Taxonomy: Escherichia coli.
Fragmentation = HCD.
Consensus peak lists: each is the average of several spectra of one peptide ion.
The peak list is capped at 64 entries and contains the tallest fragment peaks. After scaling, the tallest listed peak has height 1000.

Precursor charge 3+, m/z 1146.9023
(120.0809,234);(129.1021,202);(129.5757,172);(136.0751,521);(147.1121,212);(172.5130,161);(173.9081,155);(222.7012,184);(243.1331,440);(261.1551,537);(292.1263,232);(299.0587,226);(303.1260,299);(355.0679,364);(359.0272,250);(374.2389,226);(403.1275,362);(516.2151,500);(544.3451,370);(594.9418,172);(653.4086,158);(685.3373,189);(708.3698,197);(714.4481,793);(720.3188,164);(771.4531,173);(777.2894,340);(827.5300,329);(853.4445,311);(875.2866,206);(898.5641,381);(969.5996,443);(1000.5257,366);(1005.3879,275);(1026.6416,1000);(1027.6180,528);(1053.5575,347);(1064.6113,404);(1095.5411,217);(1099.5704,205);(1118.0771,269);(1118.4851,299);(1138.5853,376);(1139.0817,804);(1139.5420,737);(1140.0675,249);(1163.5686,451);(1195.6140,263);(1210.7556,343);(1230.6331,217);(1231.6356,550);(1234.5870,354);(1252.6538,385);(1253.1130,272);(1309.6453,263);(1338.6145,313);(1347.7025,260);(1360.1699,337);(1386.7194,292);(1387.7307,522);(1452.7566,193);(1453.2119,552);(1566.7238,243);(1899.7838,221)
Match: LEYQWTNNIGDANTIGTRPDN[Deamidated]GLLSLGVSYR, probability 0.90
Chemical formula: C150H232N42O51
Matched intensity: 23%
Cleavages seen: 9 of 30
Stretches of unproven order: L1-E2, Y3-Q4, G10-I15, G16-N21, G22-R31
Ions assigned: y10 at 1064.61 | y16++ at 853.44 | y22++ at 1139.08 | y23++ at 1195.61 | y24++ at 1252.65 | y25++ at 1309.65 | y26++ at 1360.17 | y27++ at 1453.21 | b2 at 243.13 | b5 at 720.32 | internal WTNN at 516.22 | Imm-Y at 136.08